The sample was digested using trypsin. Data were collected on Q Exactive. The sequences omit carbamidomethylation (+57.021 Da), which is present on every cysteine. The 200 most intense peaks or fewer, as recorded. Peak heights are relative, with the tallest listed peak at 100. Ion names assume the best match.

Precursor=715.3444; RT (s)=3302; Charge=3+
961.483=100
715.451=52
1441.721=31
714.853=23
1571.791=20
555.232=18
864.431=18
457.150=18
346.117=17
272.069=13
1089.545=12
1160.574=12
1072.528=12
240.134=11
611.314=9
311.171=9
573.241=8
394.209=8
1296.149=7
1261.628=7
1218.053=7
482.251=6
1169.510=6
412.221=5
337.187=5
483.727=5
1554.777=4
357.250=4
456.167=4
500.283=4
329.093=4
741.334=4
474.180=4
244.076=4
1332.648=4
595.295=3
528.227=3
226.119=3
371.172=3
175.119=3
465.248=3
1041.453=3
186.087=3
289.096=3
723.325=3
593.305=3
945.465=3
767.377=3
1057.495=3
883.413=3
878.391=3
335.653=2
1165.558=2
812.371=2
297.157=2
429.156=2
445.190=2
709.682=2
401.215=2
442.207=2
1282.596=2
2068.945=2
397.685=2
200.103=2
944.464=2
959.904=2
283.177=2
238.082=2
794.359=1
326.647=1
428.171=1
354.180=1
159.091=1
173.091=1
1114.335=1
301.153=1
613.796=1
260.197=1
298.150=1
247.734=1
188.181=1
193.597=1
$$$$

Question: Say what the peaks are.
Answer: y9 961.483; y16 1571.791; b5-H2O 555.232; y8 864.431; b4-NH3 457.150; b3 346.117; b2-NH3 272.069; y10 1089.545; y11 1160.574; y10-NH3 1072.528; int. PAA 240.134; int. PAAA 311.171; b5 573.241; int. AQPP 394.209; y12 1261.628; int. PAAAT 412.221; y16-NH3 1554.777; b4-H2O 456.167; b3-NH3 329.093; b7 741.334; b4 474.180; y5 595.295; int. QP 226.119; y1 175.119; int. GQ 186.087; b2 289.096; b7-H2O 723.325; y7 767.377; b9 883.413; b8 812.371; int. AQP 297.157; y3 401.215; int. AQ 200.103; y9-NH3 944.464; b8-H2O 794.359; int. AT 173.091; int. TAQ 301.153; y5^2 298.150

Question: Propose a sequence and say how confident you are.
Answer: QCGQVPAAATAQPPTAHGPER - 90%

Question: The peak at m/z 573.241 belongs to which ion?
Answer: At m/z 573.241 the ion is b5, which denotes the first 5 residues (QCGQV), charge 1+.